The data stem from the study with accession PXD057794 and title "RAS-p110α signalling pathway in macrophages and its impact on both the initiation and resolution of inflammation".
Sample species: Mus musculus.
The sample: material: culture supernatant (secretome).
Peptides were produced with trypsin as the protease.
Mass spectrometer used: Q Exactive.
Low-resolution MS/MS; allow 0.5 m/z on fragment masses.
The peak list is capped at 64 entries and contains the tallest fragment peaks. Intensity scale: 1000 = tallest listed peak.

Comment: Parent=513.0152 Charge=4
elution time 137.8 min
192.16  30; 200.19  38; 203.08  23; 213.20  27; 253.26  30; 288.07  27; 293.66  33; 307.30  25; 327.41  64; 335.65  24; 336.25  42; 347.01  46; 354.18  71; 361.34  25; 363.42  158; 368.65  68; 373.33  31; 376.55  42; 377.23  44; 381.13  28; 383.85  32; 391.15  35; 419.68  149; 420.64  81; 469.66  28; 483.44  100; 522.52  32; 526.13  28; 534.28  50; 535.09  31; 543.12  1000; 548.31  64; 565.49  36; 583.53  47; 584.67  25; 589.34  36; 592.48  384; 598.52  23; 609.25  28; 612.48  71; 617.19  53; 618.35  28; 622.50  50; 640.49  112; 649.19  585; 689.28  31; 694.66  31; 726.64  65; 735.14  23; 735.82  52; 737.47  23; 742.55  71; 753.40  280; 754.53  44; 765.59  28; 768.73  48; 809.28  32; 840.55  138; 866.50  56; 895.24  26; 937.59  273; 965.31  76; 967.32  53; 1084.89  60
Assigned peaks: 336.25 b3-H2O, 354.18 b3, 483.44 b10++, 543.12 y9++, 592.48 y10++, 640.49 b7, 649.19 y11++, 753.40 b8, 754.53 b8 iso1, 840.55 y7, 866.50 b9, 937.59 y8
Match: TDHGATGILVFPNDDLHVK - 0.99
Mods: none
Molecular formula: C91H141N25O29
Calculated mass: 2048.0327 Da
Precursor mass error: -0.5 ppm
Matched intensity: 57%
Cleavages seen: 7 of 18
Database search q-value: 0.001
Species: Mus musculus
Observed mass: 2048.032 Da
Peptide ends: one end was not made by the enzyme
Residues whose order the peaks leave open: T1-H3, G4-G7, N13-K19